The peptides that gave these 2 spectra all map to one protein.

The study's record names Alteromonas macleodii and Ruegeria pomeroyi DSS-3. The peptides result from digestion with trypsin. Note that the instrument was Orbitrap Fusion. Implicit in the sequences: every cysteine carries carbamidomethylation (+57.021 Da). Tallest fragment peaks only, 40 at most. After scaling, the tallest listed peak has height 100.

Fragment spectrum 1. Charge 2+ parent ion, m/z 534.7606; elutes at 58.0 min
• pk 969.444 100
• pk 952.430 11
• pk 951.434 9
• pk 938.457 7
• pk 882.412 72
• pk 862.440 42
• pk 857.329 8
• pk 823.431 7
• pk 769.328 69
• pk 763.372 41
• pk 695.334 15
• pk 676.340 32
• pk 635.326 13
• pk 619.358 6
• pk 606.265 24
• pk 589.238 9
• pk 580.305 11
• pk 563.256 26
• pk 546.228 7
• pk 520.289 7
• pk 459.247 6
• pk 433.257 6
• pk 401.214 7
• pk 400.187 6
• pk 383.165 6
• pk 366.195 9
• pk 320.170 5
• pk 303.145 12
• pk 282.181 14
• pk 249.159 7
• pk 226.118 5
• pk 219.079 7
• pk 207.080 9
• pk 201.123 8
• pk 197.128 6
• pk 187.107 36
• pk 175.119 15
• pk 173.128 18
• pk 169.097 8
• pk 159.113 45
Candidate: VSLYRQDMG, 0.99
Annotation:
159.113	a2
169.097	b2-H2O
173.128	internal SL-CO
187.107	b2
201.123	internal SL
207.080	y2
282.181	b3-H2O
320.170	internal YR
433.257	internal LYR
520.289	internal SLYR
563.256	internal YRQD
589.238	y5-NH3
606.265	y5
619.358	b5
769.328	y6
862.440	b7
882.412	y7
951.434	y8-H2O
952.430	y8-H2O isotope
969.444	y8

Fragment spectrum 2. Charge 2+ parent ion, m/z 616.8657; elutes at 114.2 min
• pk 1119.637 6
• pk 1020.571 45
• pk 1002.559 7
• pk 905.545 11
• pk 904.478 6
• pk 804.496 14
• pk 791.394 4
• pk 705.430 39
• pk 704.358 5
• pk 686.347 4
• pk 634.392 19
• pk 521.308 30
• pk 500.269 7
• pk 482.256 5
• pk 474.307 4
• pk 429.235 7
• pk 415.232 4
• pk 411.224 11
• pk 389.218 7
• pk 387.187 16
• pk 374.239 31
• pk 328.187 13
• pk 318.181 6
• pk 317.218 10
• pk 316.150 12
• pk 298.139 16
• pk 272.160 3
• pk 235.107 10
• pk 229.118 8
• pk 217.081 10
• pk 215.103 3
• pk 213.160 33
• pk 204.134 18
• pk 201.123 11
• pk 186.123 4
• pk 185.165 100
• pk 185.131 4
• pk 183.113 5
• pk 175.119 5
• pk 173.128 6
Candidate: LVDTVALFGLGK, 0.99
Annotation:
173.128	internal TV-CO
183.113	internal TV-H2O
185.165	a2
186.123	y2-H2O
201.123	internal TV
204.134	y2
213.160	b2
215.103	internal VD
217.081	internal DT
272.160	internal TVA
298.139	internal VDT-H2O
316.150	internal VDT
317.218	y3
318.181	internal LFG
328.187	b3
374.239	y4
387.187	internal DTVA
389.218	internal ALFG
411.224	b4-H2O
429.235	b4
521.308	y5
634.392	y6
705.430	y7
804.496	y8
905.545	y9
1002.559	y10-H2O
1020.571	y10
1119.637	y11

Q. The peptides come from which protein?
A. Tyrosinase domain protein (SPO1405, Q5LTK9, Ruegeria pomeroyi).

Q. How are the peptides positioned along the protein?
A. LVDTVALFGLGK (412-423), VSLYRQDMG (479-487).

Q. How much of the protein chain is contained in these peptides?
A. 21 of 487 amino acid residues (4%).